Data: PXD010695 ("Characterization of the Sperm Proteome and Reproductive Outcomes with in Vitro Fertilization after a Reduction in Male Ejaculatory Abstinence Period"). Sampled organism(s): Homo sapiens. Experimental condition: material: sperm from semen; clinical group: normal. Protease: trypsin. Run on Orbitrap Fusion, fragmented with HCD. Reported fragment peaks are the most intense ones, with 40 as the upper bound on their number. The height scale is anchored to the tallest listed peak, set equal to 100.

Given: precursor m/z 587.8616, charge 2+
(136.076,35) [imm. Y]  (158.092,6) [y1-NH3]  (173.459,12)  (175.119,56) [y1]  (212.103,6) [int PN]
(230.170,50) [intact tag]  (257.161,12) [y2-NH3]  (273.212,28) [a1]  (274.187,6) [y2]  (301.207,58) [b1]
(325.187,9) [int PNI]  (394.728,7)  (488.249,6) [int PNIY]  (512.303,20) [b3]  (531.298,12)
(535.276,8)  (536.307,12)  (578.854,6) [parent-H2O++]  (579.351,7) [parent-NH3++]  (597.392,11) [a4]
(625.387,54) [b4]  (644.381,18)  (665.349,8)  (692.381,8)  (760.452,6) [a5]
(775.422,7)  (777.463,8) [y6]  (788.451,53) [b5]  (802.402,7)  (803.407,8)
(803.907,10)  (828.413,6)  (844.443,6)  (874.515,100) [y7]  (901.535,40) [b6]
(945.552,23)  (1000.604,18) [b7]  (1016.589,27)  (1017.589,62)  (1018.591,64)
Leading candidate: [TMT6plex]-APNIYLVR [99%]
Modifications: a TMT 6/10/11-plex tag on the N-terminus
Chemical formula: C52[13C]4H92N13[15N]O13
Mass error: +1.2 ppm
Backbone bonds with an ion: 7 of 7
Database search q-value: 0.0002
Source protein: Synaptophysin-like protein 1 (SYPL1, Q16563)
Residues: 2-9
Taxon: Homo sapiens
Precursor neutral mass: 1173.709 Da
Residues whose order the peaks leave open: none